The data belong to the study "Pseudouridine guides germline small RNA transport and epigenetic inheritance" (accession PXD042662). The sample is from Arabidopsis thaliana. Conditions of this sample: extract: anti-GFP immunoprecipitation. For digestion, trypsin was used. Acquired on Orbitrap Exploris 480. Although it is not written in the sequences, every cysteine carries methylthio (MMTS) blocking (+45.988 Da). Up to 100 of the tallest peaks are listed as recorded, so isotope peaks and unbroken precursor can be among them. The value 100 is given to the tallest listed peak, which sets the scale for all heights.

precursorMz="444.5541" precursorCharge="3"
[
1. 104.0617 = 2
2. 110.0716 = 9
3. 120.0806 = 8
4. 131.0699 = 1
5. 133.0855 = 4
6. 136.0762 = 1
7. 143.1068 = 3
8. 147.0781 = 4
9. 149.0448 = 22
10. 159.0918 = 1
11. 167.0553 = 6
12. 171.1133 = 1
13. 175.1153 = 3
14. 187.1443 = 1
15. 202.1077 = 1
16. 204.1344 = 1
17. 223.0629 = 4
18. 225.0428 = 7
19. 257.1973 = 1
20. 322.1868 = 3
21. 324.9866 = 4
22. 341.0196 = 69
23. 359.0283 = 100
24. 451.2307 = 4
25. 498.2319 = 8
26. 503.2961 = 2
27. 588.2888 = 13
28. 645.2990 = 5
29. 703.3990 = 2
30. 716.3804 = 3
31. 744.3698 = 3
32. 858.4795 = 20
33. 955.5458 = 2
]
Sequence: RPEDFVHEFR
Posterior probability: 99%
PTMs: none | Monoisotopic mass: 1330.6418 Da | Error: -1.0 ppm | Stretches of unproven order: R1-D4, F9-R10
Fragment assignments:
y2	322.1868
y3	451.2307
y4	588.2888
b4	498.2319
b5	645.2990
b6	744.3698
imm H	110.0716
imm F	120.0806